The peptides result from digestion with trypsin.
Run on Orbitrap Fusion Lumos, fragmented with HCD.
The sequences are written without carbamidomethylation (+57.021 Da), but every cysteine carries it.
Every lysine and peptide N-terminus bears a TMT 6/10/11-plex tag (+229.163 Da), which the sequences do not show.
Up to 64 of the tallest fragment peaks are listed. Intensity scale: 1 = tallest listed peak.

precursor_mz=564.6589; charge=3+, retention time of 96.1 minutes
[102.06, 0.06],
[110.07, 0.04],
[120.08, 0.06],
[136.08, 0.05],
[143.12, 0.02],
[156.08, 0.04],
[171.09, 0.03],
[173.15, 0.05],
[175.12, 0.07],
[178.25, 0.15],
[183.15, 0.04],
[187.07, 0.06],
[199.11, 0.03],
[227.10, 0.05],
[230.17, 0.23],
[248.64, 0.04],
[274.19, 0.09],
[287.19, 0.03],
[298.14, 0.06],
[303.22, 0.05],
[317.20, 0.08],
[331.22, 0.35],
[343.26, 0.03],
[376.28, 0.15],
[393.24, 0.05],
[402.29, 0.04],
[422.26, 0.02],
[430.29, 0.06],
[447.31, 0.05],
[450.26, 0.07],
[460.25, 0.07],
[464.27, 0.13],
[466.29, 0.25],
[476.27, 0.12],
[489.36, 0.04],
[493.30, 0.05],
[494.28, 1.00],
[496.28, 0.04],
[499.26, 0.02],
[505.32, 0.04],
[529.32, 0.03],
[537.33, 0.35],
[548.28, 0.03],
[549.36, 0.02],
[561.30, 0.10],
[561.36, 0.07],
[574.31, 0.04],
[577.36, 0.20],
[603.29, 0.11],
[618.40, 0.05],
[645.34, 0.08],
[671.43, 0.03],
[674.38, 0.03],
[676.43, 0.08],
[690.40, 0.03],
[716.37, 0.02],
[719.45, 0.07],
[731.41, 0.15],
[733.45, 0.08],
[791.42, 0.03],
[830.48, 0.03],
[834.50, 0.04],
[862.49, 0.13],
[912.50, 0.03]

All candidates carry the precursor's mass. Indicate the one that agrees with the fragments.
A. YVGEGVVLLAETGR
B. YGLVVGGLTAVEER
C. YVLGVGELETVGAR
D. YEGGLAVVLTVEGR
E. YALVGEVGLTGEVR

E. Matching the b and y ions to the spectrum gives 2 for A, 3 for B, 2 for C, 5 for D and 13 for E.

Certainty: 99%
Annotated peaks:
y(1): 175.12
y(2): 274.19
y(4): 460.25
y(5): 561.30
y(6): 674.38
y(7): 731.41
y(8): 830.48
b(1): 393.24
b(2): 464.27
b(3): 577.36
b(4): 676.43
b(5): 733.45
b(6): 862.49
a(3): 549.36
a(6): 834.50
imm E: 102.06
imm Y: 136.08
intact tag: 230.17